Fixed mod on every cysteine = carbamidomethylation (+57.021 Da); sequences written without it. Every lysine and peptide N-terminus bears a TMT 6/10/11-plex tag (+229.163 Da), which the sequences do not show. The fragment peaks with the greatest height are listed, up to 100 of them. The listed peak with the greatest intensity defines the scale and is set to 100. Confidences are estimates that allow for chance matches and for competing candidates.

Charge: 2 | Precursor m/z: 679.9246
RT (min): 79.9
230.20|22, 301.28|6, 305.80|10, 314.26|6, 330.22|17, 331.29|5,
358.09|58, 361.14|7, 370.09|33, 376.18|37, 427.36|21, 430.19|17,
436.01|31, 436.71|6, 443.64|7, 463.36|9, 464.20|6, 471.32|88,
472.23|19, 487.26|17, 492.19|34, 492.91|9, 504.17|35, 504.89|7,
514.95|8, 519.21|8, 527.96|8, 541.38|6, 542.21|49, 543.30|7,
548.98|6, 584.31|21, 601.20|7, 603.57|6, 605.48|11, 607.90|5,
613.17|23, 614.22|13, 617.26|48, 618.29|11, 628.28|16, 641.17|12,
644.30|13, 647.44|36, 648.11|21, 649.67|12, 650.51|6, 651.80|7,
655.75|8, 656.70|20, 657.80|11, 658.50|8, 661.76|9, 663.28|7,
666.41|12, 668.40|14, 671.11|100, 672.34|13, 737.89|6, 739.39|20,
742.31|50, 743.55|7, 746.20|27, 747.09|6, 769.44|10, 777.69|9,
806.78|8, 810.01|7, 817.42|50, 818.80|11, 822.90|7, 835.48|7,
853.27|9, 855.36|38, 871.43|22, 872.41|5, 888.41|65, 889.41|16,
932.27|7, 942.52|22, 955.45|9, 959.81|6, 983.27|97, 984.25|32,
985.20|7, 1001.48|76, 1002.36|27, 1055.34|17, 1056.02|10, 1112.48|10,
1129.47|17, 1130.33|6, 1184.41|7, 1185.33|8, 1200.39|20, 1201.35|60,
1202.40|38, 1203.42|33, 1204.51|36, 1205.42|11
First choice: QLAAELQK
Posterior probability: 99%
Close rivals: n/a
Molecular formula: C55[13C]8H109N13[15N]2O17 | Theoretical neutral mass: 1357.8335 Da | Precursor mass error: +0.8 ppm | Matched intensity: 44% | Backbone bonds with an ion: 7 of 7 | Order not fixed by the main ion series: none
Peak annotations:
a1 330.22
b1 358.09
y1 376.18
b2 471.32
b2 iso1 472.23
y2 504.17
b3 542.21
b3 iso1 543.30
b4 613.17
y3 617.26
y3 iso1 618.29
prec-H2O 2+ 671.11
b5 742.31
y4 746.20
y4 iso1 747.09
y5 817.42
b6 855.36
y6-NH3 871.43
y6-NH3 iso1 872.41
y6 888.41
y6 iso1 889.41
a7 955.45
y7 1001.48
y7 iso1 1002.36

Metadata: The study's record names Homo sapiens and Mus musculus. Urea lysis, reduction/alkylation, methanol-chloroform precipitation, LysC/trypsin digestion, TMT10-plex labelling, basic-pH reversed-phase fractionation (12 fractions), nanoLC C18 with SPS-MS3 on an Orbitrap Fusion. Recorded for this sample: material: hippocampus; tmt channels: Ubqln2 knockout and wild type littermates mixed; method: TMT10-plex SPS-MS3, Orbitrap Fusion; fraction: 9. Digestion enzyme: trypsin. The experiment used CID for fragmentation. Expect fragment mass errors of up to 0.5 m/z.